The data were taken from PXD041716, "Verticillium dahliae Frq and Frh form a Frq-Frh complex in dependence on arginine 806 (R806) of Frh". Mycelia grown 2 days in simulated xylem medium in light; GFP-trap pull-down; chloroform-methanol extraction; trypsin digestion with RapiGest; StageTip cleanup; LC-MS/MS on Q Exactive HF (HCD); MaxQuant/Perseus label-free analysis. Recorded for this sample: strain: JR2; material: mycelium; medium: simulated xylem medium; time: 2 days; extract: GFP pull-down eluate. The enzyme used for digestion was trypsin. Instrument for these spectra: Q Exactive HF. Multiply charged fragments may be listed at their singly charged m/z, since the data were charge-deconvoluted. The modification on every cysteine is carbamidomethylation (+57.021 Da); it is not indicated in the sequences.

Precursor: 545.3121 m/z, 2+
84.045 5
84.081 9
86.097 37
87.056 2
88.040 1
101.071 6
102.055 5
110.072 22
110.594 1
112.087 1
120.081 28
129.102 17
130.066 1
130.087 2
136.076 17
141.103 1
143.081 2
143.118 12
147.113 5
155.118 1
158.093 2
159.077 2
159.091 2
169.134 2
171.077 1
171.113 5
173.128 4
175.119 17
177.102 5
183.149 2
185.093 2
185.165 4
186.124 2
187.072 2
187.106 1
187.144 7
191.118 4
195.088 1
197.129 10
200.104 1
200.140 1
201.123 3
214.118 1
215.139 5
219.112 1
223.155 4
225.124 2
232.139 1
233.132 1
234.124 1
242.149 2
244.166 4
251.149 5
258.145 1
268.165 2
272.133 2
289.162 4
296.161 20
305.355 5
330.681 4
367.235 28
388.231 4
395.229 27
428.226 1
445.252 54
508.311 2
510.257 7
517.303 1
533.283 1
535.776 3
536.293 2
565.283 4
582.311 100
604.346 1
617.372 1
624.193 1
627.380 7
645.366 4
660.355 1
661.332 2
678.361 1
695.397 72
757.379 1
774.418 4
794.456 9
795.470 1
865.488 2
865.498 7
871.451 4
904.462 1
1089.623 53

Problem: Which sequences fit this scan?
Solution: (pyro)-QIAVLHGVNR
Chance of being right: 99%

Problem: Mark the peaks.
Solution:
ion	m/z
y5	582.311
y6	695.397
y4	445.252
parent	1089.623
imm(L/I)	86.097
a4	367.235
b4	395.229
imm(H)	110.072
b3	296.161
y1	175.119
internal-AV-CO	143.118
a2	197.129
y8	865.498
imm(Q)	101.071
internal-AV	171.113
a1	84.045
internal-LH	251.149
internal-LH-CO	223.155
b6	645.366
y2	289.162
y3	388.231
y5-NH3	565.283
y2-NH3	272.133
b2	225.124
y1-NH3	158.093
b5	508.311
internal-VN-CO	186.124
a3	268.165
imm(N)	87.056
imm(R-NH3)	112.087
internal-VN	214.118
y4-NH3	428.226
internal-HG	195.088